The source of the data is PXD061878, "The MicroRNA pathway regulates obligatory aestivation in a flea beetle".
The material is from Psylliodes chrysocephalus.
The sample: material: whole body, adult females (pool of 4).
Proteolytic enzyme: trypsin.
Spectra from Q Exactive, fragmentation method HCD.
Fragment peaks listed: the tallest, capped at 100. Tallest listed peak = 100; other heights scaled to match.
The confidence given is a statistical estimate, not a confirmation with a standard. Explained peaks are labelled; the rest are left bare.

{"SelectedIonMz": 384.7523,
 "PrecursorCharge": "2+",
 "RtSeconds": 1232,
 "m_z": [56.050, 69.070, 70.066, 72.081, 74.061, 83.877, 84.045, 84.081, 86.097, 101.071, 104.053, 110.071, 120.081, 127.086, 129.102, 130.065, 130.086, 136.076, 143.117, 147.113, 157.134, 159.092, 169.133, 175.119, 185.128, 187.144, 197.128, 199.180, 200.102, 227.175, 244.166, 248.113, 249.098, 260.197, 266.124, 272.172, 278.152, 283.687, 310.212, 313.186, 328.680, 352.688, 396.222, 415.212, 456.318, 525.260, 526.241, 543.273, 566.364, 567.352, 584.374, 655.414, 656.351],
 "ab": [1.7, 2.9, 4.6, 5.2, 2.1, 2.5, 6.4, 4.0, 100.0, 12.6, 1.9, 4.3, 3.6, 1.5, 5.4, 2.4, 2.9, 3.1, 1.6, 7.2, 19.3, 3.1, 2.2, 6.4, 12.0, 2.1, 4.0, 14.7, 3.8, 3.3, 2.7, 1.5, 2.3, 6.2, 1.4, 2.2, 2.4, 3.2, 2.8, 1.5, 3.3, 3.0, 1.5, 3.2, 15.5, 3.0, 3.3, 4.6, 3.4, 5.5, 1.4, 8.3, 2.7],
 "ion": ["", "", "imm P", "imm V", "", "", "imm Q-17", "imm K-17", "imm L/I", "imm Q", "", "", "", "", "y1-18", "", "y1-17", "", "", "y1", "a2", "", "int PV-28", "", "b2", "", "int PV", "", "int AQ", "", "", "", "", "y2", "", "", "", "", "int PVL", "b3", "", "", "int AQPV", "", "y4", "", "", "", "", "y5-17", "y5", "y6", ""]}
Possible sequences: {"IAQPVLK": "95%"}
PTMs: none; Precursor mass error: -0.6 ppm; Backbone bonds with an ion: 5 of 6; Residues the ladder does not order: P4-V5